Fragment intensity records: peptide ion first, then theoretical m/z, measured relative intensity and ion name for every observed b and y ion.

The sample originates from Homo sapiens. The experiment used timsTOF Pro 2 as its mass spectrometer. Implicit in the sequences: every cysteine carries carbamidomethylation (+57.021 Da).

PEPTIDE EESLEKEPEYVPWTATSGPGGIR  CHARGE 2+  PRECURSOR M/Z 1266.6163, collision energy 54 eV
459.209/39.9 = b_4
588.251/63.4 = b_5
716.346/49.7 = b_6
744.400/47.7 = y_8
845.389/50.3 = b_7
1234.547/32.7 = b_10
1333.616/100.0 = b_11

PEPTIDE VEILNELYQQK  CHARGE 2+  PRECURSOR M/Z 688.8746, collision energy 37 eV
342.202/83.4 = b_3
403.230/66.9 = y_3
566.293/100.0 = y_4
679.377/43.2 = y_5
808.420/87.1 = y_6
811.456/83.4 = b_7
922.463/97.1 = y_7
1035.547/55.4 = y_8
1148.631/95.0 = y_9
1277.674/49.6 = y_10

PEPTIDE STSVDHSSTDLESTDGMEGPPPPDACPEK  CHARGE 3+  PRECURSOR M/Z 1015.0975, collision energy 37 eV
505.734/68.7 = y_9^2
533.239/60.2 = y_4
554.261/79.7 = y_10^2
582.771/66.7 = y_11^2
647.293/50.8 = y_12^2
673.789/38.2 = b_13^2
741.324/41.1 = y_14^2
798.837/45.1 = y_15^2
810.337/100.0 = b_16^2
816.356/48.4 = y_7
902.385/28.1 = b_9
913.408/36.6 = y_8
940.379/29.3 = b_18^2
968.889/41.9 = b_19^2
1010.461/21.1 = y_9
1017.416/39.8 = b_20^2
1071.454/26.8 = y_20^2
1107.514/30.1 = y_10
1164.535/18.3 = y_11
1293.578/36.6 = y_12
1336.042/49.6 = b_26^2
1346.571/8.1 = b_13
1481.640/15.9 = y_14

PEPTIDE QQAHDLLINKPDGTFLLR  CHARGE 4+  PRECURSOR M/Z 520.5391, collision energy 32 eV
401.287/73.3 = y_3
459.756/66.4 = y_8^2
465.220/49.8 = b_4
548.355/42.9 = y_4
580.247/26.3 = b_5
637.367/18.2 = y_11^2
649.403/62.0 = y_5
706.425/81.0 = y_6
806.416/34.8 = b_7
821.452/52.6 = y_7
918.504/100.0 = y_8
919.500/29.2 = b_8
1033.542/33.2 = b_9
1046.599/24.7 = y_9
1160.642/27.5 = y_10

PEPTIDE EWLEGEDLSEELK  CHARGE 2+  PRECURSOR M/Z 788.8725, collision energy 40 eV
316.129/58.7 = b_2
389.239/59.4 = y_3
429.213/45.5 = b_3
558.256/72.0 = b_4
605.314/45.5 = y_5
615.277/37.8 = b_5
718.398/50.3 = y_6
833.425/57.3 = y_7
962.468/54.5 = y_8
1019.489/100.0 = y_9
1148.532/81.8 = y_10
1261.616/54.5 = y_11

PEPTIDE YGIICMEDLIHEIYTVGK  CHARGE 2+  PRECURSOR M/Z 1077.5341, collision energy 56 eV
303.203/31.8 = y_3
334.176/53.5 = b_3
404.250/57.0 = y_4
447.260/35.7 = b_4
567.314/91.4 = y_5
607.291/37.3 = b_5
680.398/64.6 = y_6
738.331/49.0 = b_6
809.440/59.9 = y_7
867.374/33.4 = b_7
946.499/100.0 = y_8
982.401/33.1 = b_8
1059.583/87.6 = y_9
1095.485/13.4 = b_9
1172.667/34.4 = y_10
1208.569/32.2 = b_10
1287.694/26.4 = y_11
1345.628/10.2 = b_11
1416.737/2.9 = y_12
1474.671/11.1 = b_12
1547.777/3.2 = y_13

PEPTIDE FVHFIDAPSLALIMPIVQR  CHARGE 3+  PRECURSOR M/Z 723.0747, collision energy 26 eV
515.330/15.9 = y_4
564.298/32.6 = b_10^2
599.816/41.7 = b_11^2
612.383/100.0 = y_5
656.358/46.7 = b_12^2
712.900/76.7 = b_13^2
743.423/39.5 = y_6
778.421/34.7 = b_14^2
830.420/11.7 = b_7
856.507/26.8 = y_7
883.489/34.2 = b_16^2
969.591/48.5 = y_8
1014.504/26.8 = b_9
1127.588/9.0 = b_10
1198.625/32.6 = b_11

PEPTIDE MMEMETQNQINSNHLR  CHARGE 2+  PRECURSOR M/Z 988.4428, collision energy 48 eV
392.131/78.2 = b_3
425.262/55.8 = y_3
626.337/68.7 = y_5
652.214/44.9 = b_5
740.380/66.0 = y_6
853.464/51.7 = y_7
881.320/55.1 = b_7
981.522/100.0 = y_8
1095.565/33.3 = y_9
1324.672/74.9 = y_11
1453.714/98.6 = y_12